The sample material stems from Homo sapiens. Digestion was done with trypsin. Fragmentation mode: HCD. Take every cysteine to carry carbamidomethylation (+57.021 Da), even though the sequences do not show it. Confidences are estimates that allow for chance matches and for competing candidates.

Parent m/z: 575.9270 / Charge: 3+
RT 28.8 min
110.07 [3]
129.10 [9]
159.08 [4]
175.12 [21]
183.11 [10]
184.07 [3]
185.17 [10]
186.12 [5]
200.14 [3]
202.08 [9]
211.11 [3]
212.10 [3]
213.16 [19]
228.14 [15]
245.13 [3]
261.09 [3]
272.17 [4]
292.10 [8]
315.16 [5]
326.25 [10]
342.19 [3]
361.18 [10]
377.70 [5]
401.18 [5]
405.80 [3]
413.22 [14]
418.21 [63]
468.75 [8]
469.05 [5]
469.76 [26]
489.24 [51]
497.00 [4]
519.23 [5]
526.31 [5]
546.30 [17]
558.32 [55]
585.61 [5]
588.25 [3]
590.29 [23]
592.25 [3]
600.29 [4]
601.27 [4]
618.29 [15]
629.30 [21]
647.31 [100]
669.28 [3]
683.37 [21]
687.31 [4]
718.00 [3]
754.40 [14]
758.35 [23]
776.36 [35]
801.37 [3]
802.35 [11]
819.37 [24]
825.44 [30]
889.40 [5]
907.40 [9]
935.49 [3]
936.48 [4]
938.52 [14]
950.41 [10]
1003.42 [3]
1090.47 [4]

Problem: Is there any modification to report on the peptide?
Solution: Yes - oxidation on M5.

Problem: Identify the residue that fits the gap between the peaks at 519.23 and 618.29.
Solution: The distance between the peaks is 99.06, which fits the residue mass of valine (V), 99.07.

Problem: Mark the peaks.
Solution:
175.12 → y1 +R
361.18 → y3 +GE
418.21 → y4 +G
489.24 → y5 +A
245.13 → y5(2+)
590.29 → y6 +T
647.31 → y7 +G
776.36 → y8 +E
907.40 → y9 +M
228.14 → b2 +LN
519.23 → b5 +SGM[Oxidation]
618.29 → b6 +V
819.37 → b8 +SN
950.41 → b9 +M
401.18 → y4-NH3
629.30 → y7-H2O
758.35 → y8-H2O
889.40 → y9-H2O
1003.42 → y10-H2O
1090.47 → y11-H2O
669.28 → y13-NH3(2+)
211.11 → b2-NH3
600.29 → b6-H2O
601.27 → b6-NH3
687.31 → b7-H2O
802.35 → b8-NH3
200.14 → a2
159.08 → internal GT
184.07 → internal NS-H2O
202.08 → internal NS
261.09 → internal ME
292.10 → internal SGM[Oxidation]

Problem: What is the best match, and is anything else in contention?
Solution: LNSGM[Oxidation]VSNMEGTAGGER (0.99)

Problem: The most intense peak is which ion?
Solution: The identity of the m/z 647.31 peak is y7: the last 7 residues (GTAGGER), charge 1+.

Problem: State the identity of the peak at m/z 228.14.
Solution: The peak at m/z 228.14 is b2: the first 2 residues (LN), charge 1+.

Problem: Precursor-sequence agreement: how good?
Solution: The calculated m/z comes out at 575.9225, for an error of +7.7 ppm.

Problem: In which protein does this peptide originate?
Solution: tRNA-splicing endonuclease subunit Sen2 (TSEN2, Q8NCE0), residues 153 to 169.